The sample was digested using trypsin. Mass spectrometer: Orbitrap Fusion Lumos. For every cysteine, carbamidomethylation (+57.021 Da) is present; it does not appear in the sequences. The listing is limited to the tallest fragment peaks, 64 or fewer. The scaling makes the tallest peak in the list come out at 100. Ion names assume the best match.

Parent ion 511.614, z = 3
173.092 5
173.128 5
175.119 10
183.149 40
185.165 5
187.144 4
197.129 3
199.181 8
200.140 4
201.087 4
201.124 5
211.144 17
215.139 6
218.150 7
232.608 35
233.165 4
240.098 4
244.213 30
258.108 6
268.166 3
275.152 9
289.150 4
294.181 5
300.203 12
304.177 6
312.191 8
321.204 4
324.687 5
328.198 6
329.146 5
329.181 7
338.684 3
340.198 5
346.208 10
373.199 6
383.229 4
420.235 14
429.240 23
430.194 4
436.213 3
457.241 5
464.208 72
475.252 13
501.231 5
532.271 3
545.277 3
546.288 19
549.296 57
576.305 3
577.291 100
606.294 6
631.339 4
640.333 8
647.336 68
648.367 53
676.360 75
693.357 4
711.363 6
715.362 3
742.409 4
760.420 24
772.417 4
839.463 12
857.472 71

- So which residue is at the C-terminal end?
  Lysine, i.e. K.

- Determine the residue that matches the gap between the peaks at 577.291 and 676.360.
  The spacing comes out at 99.069. That corresponds to valine (V), residue mass 99.068.

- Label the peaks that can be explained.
  218.150 → y2
346.208 → y3
475.252 → y4
546.288 → y5
647.336 → y6
760.420 → y7
857.472 → y8
429.240 → y8^2
304.177 → b2
464.208 → b3
232.608 → b3^2
577.291 → b4
289.150 → b4^2
676.360 → b5
338.684 → b5^2
200.140 → y2-H2O
201.124 → y2-NH3
328.198 → y3-H2O
329.181 → y3-NH3
457.241 → y4-H2O
742.409 → y7-H2O
839.463 → y8-H2O
420.235 → y8-H2O^2
436.213 → a3
549.296 → a4
648.367 → a5
173.092 → int TA
183.149 → int PL-CO
187.144 → int LT-CO
197.129 → int VP
201.087 → int AE
211.144 → int PL
215.139 → int LT
240.098 → int EQ-H2O
258.108 → int EQ
294.181 → int PLT-H2O
312.191 → int PLT
329.146 → int AEQ
383.229 → int PLTA
430.194 → int TAEQ
640.333 → int PLTAEQ

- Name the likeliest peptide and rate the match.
  1. RFCLVPLTAEQAK (prob. 0.99)

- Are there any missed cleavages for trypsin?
  1, C-terminal to R1.

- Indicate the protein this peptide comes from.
  40S ribosomal protein S4, putative (EHI_003940, C4LYF4), residues 108 to 120; the same sequence is also encoded elsewhere (other genes: 2).

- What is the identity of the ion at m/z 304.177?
  Assignment for m/z 304.177: b2, i.e. the first 2 residues (RF), charge 1+.